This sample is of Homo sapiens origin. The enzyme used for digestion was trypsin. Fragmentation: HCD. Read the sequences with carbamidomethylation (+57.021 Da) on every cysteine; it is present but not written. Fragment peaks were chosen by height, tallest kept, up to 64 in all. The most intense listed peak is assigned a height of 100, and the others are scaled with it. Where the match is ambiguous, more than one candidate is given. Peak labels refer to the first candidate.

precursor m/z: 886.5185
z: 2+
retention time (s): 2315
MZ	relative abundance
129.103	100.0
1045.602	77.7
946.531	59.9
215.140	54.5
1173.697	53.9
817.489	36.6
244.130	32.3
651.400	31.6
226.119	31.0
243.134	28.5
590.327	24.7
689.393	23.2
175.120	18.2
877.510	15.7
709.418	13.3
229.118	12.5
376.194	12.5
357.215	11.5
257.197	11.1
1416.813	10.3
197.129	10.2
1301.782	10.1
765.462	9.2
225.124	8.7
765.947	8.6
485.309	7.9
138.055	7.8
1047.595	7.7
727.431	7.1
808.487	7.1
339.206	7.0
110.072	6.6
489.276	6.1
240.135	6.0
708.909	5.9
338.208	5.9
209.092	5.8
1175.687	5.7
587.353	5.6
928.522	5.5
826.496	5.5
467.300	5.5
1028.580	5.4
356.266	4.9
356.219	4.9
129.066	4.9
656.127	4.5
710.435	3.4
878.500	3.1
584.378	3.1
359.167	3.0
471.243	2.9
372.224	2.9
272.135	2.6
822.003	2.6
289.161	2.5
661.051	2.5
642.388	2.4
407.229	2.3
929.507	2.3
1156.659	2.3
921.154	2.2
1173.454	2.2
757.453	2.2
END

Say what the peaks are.
y_1 = 175.120, y_2 = 289.161, y_3 = 376.194, y_4 = 489.276, y_5 = 590.327, y_6 = 689.393, y_7 = 817.489, y_8 = 946.531, y_9 = 1045.602, y_10 = 1173.697, y_10++ = 587.353, y_11 = 1301.782, y_11++ = 651.400, y_12 = 1416.813, y_12++ = 708.909, y_13++ = 765.462, y_14++ = 822.003, b_2 = 243.134, b_3 = 356.219, b_4 = 471.243, b_6 = 727.431, b_7 = 826.496, b_11++ = 642.388, y_2-NH3 = 272.135, y_3-NH3 = 359.167, y_8-H2O = 928.522, y_8-NH3 = 929.507, y_9-NH3 = 1028.580, y_10-NH3 = 1156.659, b_2-H2O = 225.124, b_3-H2O = 338.208, b_6-H2O = 709.418, b_7-H2O = 808.487, a_2 = 215.140, parent-H2O++ = 877.510, int LD = 229.118, int DK = 244.130, int KK = 257.197, int KKV = 356.266, int LDK = 357.215, int DKK = 372.224, int LDKK = 485.309

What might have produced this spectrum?
EILDKKVEKVTISNR
Probability correct: 99%

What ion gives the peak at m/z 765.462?
m/z 765.462 = y_13++; the last 13 residues (LDKKVEKVTISNR), charge 2+.

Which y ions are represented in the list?
y1, y2, y3, y4, y5, y6, y7, y8, y9, y10, y11, y12, y13 and y14.